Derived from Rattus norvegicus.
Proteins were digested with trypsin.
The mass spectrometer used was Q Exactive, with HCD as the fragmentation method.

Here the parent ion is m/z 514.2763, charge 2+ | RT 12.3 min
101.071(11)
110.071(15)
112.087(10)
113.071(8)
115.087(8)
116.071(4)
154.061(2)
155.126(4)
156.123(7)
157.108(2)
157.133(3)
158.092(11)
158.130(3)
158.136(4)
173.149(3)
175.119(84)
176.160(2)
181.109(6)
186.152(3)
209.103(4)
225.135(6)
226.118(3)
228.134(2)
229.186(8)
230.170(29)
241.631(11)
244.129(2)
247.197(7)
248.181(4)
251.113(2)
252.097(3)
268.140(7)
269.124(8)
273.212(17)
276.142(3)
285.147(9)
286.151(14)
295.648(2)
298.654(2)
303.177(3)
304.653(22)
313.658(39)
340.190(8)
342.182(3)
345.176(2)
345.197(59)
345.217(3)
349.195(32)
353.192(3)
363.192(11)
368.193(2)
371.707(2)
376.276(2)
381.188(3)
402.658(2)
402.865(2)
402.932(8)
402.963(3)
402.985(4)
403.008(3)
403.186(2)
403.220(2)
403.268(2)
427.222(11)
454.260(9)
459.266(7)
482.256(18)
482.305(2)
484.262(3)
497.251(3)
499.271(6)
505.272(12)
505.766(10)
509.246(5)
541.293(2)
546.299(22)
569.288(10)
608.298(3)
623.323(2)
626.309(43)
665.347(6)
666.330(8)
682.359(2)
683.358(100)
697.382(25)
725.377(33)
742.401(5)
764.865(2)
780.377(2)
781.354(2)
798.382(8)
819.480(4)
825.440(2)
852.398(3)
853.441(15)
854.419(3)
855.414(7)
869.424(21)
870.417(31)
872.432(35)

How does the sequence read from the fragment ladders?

Converting the precursor at m/z 514.2763 (2+) to neutral mass gives 1026.538 Da.

y series read C-terminus first; origin at water plus a proton (19.018):
y1 175.119: +156.101 = R
y2 303.177: +128.058 = Q
y? 459.266: +156.089 = a gap consistent with R, or G + V
y? 546.299: +87.033 = S
y? 683.358: +137.059 = H
Step from the last y ion to MH+: 344.19 = D with the terminal +229.16

b series, read from the N-terminus, starting from a proton (1.007):
b1 345.197: +344.190 = D with the terminal +229.16
b2 482.256: +137.059 = H
b3 569.288: +87.032 = S
b4 626.309: +57.021 = G
b5 725.377: +99.068 = V
b6 853.441: +128.064 = Q
Final b -> MH+ less water: 156.09 = R

(+229.16)-DHSGVQR is the matched peptide, and its calculated mass is 1026.541 Da.

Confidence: near certain, 99%
Assignments: 683.358 is y6 | 175.119 is y1 | 345.197 is b1 | 626.309 is b4 | 313.658 is b4^2 | 725.377 is b5 | 230.170 is whole tag | 697.382 is a5 | 304.653 is b4-H2O^2 | 546.299 is y5 | 482.256 is b2 | 110.071 is imm. H | 853.441 is b6 | 286.151 is y2-NH3 | 505.272 is precursor-H2O^2 | 427.222 is b6^2 | 158.092 is y1-NH3 | 101.071 is imm. Q | 363.192 is b5^2 | 505.766 is precursor-NH3^2 | 112.087 is imm. R-NH3 | 569.288 is b3 | 454.260 is a2 | 666.330 is y6-NH3 | 459.266 is y4 | 665.347 is y6-H2O | 381.188 is internal-HSGV | 342.182 is y6^2 | 608.298 is b4-H2O | 303.177 is y2 | 226.118 is internal-SGV-H2O | 825.440 is a6 | 541.293 is a3 | 244.129 is internal-SGV | 157.108 is y1-H2O | 228.134 is internal-VQ